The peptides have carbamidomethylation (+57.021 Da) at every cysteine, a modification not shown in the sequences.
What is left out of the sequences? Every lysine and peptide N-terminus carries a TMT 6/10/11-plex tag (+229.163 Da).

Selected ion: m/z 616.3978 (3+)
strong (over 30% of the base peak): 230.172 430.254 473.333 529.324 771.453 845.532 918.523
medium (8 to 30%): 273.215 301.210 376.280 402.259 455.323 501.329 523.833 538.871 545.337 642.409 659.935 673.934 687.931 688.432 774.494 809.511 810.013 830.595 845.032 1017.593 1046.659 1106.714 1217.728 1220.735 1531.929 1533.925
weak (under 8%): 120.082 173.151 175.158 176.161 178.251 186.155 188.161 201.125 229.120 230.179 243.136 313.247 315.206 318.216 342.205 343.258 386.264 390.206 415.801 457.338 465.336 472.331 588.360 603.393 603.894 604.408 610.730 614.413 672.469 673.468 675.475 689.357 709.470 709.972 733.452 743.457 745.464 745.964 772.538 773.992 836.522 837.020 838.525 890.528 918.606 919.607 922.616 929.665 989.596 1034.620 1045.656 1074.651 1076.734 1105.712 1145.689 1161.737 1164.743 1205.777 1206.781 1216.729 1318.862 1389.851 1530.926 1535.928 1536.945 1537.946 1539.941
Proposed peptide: AEVLEFVKPK (confident)
Calculated monoisotopic mass: 1846.1537 Da
Mass error: +9.7 ppm
Bond coverage: 9 of 9
Source protein: Lipoprotein (Dhaf_1485, B8FP12)
Location: 55-64
Organism: Desulfitobacterium hafniense
Neutral mass: 1846.172 Da
Termini: one end was not made by the enzyme
Annotation: 376.280 is y1 | 473.333 is y2 | 830.595 is y3 | 415.801 is y3^2+ | 929.665 is y4 | 465.336 is y4^2+ | 1076.734 is y5 | 538.871 is y5^2+ | 1205.777 is y6 | 603.393 is y6^2+ | 1318.862 is y7 | 659.935 is y7^2+ | 709.470 is y8^2+ | 773.992 is y9^2+ | 301.210 is b1 | 430.254 is b2 | 529.324 is b3 | 642.409 is b4 | 771.453 is b5 | 918.523 is b6 | 1017.593 is b7 | 687.931 is b8^2+ | 455.323 is y2-H2O | 273.215 is a1 | 402.259 is a2 | 501.329 is a3 | 614.413 is a4 | 743.457 is a5 | 890.528 is a6 | 989.596 is a7 | 201.125 is int. EV-CO | 229.120 is int. EV | 243.136 is int. LE | 342.205 is int. EVL | 390.206 is int. LEF | 457.338 is int. VK | 604.408 is int. FVK | 733.452 is int. EFVK | 120.082 is imm. F | 230.172 is intact tag | 603.894 is y6^2+ iso1 | 688.432 is b8^2+ iso1 | 709.972 is y8^2+ iso1 | 774.494 is y9^2+ iso1 | 1206.781 is y6 iso1

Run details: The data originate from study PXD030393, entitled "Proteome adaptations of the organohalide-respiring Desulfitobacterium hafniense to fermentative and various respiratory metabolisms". Source species: Desulfitobacterium hafniense DCB-2. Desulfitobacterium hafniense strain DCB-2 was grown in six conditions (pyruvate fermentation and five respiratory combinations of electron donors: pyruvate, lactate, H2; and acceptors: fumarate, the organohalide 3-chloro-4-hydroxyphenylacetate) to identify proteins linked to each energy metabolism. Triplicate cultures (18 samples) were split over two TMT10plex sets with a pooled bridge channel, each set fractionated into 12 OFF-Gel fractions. The sample was digested using trypsin. Spectra from Orbitrap Fusion Lumos, fragmentation method HCD.